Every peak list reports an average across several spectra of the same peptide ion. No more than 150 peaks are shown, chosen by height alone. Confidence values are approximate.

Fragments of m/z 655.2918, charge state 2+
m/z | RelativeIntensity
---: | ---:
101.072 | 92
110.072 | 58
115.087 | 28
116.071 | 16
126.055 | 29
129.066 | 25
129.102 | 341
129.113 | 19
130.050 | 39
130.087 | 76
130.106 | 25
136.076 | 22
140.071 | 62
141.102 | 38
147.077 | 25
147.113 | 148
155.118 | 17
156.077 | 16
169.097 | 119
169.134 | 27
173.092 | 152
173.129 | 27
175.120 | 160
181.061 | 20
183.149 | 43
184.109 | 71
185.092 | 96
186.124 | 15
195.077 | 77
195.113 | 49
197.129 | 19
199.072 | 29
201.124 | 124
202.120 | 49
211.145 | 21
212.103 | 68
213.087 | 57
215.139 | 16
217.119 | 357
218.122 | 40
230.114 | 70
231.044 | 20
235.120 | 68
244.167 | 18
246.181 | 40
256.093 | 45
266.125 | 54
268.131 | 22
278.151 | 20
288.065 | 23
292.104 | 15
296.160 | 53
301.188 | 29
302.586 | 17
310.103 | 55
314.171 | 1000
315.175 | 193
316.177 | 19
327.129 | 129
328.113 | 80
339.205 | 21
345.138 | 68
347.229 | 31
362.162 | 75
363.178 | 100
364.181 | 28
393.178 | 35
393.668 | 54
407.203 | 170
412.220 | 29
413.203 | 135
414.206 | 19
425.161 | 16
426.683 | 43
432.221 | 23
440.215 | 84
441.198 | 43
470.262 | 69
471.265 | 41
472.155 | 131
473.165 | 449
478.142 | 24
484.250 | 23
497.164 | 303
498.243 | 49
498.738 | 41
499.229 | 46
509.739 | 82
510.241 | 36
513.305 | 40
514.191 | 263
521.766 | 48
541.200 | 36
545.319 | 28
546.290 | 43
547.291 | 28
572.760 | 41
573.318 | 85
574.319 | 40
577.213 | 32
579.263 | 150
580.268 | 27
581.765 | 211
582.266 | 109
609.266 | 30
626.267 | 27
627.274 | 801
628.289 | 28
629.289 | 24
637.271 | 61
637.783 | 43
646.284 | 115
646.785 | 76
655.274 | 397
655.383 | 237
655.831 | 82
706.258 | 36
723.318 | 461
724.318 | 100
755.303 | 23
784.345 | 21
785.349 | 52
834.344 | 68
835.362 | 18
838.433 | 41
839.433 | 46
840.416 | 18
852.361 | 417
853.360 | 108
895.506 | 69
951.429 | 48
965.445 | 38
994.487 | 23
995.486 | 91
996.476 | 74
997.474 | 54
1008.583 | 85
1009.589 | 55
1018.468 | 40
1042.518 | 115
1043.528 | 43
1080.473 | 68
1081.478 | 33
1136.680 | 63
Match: QTDIPC[Glutathione]TVK - firm
Formula: C52H88N14O21S2; Theoretical neutral mass: 1308.5690 Da; Cleavages seen: 7 of 8; From protein: tRNA-specific 2-thiouridylase MnmA (mnmA, P25745); Residues whose order the peaks leave open: Q1-T2
Assignments: 147.113: y1, 246.181: y2, 347.229: y3, 755.303: y4, 852.361: y5, 426.683: y5++, 965.445: y6, 1080.473: y7, 230.114: b2, 345.138: b3, 129.102: y1-H2O, 130.087: y1-NH3, 834.344: y5-H2O, 212.103: b2-H2O, 213.087: b2-NH3, 327.129: b3-H2O, 328.113: b3-NH3, 440.215: b4-H2O, 441.198: b4-NH3, 101.072: a1, 202.120: a2, 646.284: prec-H2O++, 646.785: prec-H2O++ M+1, 853.360: y5 M+1, 1081.478: y7 M+1

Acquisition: Sampled organism(s): Escherichia coli. Ion dissociation was performed by HCD.